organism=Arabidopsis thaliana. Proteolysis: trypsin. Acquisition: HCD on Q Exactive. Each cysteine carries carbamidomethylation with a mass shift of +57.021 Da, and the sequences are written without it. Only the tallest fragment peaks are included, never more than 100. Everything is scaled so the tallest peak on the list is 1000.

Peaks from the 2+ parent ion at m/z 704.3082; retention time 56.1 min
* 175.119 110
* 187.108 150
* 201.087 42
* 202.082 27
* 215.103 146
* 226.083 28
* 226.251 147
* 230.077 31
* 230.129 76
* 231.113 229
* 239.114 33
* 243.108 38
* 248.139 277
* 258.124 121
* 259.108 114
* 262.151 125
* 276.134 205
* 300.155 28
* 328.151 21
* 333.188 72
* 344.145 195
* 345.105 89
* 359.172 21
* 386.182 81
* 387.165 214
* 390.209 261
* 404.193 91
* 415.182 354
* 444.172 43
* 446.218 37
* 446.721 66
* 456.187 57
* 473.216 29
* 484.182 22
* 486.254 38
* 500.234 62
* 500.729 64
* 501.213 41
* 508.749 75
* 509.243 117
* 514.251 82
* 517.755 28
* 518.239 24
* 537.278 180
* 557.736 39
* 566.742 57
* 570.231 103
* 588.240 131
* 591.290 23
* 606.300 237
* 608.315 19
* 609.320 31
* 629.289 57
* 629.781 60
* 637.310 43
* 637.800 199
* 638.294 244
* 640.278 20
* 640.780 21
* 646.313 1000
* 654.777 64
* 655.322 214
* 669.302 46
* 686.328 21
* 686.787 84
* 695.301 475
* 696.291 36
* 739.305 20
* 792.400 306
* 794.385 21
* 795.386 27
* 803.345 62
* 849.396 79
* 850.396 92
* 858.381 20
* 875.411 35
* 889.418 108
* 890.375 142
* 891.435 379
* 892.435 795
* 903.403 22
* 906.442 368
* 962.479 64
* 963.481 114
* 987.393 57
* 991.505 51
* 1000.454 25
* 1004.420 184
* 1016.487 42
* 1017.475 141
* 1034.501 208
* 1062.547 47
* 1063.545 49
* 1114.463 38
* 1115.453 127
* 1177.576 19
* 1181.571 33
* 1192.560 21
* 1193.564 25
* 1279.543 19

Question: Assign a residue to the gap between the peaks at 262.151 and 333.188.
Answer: The residue matching the gap of 71.037 is alanine (A), residue mass 71.037.

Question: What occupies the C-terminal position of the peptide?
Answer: R, arginine.

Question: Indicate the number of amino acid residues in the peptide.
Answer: 12 residues long.

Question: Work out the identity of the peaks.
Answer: 175.119 is y1 +R; 262.151 is y2 +S; 333.188 is y3 +A; 390.209 is y4 +G; 537.278 is y5 +F; 803.345 is y7 +VS(ph); 890.375 is y8 +S; 1004.420 is y9 +N; 566.742 is y10²⁺ +Q; 1279.543 is y11 +F; 640.278 is y11²⁺; 276.134 is b2 +QF; 404.193 is b3 +Q; 518.239 is b4 +N; 606.300 is y6-H3PO4; 792.400 is y8-H3PO4; 906.442 is y9-H3PO4; 987.393 is y9-NH3; 1034.501 is y10-H3PO4; 1114.463 is y10-H2O; 1115.453 is y10-NH3; 517.755 is y10-H3PO4²⁺; 557.736 is y10-H2O²⁺; 1181.571 is y11-H3PO4; 591.290 is y11-H3PO4²⁺; 258.124 is b2-H2O; 259.108 is b2-NH3; 386.182 is b3-H2O; 387.165 is b3-NH3; 501.213 is b4-NH3; 588.240 is b5-NH3; 686.328 is b6-H2O; 248.139 is a2; 655.322 is prec-H3PO4²⁺; 695.301 is prec-H2O²⁺; 187.108 is internal-SV; 202.082 is internal-NS; 243.108 is internal-QN; 640.780 is y11²⁺+i

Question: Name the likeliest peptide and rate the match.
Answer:
1. QFQNSVS(ph)FGASR (confidence 99%)
Likely co-fragmented peptide: DVEAVPGEGFQTR (2+, m/z 702.84): 215.103 is b2; 344.145 is b3; 415.182 is b4; 514.251 is b5; 608.315 is y5; 891.435 is y8